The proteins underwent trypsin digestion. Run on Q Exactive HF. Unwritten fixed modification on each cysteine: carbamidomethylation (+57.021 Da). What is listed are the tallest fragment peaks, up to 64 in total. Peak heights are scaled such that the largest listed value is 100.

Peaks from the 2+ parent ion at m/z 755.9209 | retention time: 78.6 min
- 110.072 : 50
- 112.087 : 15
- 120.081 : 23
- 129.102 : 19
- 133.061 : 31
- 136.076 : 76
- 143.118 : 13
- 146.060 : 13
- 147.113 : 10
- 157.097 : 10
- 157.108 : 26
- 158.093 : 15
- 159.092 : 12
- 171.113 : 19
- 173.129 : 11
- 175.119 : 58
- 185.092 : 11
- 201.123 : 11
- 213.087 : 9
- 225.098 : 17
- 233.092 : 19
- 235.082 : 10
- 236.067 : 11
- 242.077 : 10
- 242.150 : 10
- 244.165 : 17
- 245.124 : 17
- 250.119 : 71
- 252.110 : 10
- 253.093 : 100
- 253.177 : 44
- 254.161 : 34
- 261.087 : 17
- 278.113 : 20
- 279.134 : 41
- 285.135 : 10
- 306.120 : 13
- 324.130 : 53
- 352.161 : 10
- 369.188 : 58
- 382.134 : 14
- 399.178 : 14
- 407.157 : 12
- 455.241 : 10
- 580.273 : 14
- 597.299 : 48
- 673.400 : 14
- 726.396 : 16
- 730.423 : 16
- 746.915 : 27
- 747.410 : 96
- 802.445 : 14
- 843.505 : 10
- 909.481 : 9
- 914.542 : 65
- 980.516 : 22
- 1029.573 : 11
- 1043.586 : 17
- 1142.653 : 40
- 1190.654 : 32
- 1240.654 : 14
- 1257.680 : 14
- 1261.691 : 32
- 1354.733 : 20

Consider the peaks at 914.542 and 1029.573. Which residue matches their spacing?
Observed difference: 115.031. Matching residue: aspartate (D). Residue mass: 115.027.

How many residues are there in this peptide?
Residues: 15.

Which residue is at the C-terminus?
Arginine, symbol R.

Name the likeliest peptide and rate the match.
RPDLDAIGAAIGVSR, probability 99%

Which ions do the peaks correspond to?
112.087 is R-NH3 immonium, 157.108 is y1-H2O, 158.093 is y1-NH3, 175.119 is y1, 242.150 is internal AIG, 245.124 is y2-NH3, 254.161 is b2, 352.161 is b3-NH3, 369.188 is b3, 455.241 is b9²⁺, 580.273 is b5-NH3, 597.299 is b5, 673.400 is y7, 730.423 is y8, 746.915 is prec-H2O²⁺, 747.410 is prec-NH3²⁺, 843.505 is y9, 909.481 is b9, 914.542 is y10, 980.516 is b10, 1029.573 is y11, 1142.653 is y12, 1240.654 is y13-NH3, 1257.680 is y13, 1354.733 is y14

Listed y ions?
y1, y7, y8, y9, y10, y11, y12, y13 and y14.

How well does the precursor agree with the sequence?
The m/z calculates to 755.9204, so the error is +0.6 ppm.

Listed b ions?
b2, b3, b5, b9 and b10.